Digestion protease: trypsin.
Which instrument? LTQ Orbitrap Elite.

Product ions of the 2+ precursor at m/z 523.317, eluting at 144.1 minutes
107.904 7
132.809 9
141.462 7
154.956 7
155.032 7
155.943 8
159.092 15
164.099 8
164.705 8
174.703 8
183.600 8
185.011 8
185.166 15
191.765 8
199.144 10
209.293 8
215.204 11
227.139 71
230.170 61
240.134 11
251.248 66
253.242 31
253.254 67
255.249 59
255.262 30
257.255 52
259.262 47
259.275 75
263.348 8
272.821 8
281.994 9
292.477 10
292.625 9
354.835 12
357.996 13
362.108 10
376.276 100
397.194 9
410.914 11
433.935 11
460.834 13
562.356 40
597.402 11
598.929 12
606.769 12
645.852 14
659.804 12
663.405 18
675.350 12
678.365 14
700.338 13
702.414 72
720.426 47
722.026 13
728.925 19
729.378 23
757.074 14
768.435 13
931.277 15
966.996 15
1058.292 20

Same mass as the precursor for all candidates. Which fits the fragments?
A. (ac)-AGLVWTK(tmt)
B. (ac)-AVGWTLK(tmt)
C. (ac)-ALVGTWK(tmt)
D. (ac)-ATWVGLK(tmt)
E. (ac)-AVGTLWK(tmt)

Answer: C
Matched b and y ions per candidate: 2 for A, 1 for B, 5 for C, 1 for D and 2 for E.

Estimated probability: 99%
Ion assignments:
159.092 immonium W
199.144 a2
227.139 b2
230.170 intact tag
376.276 y1
562.356 y2
663.405 y3
702.414 y4-18
720.426 y4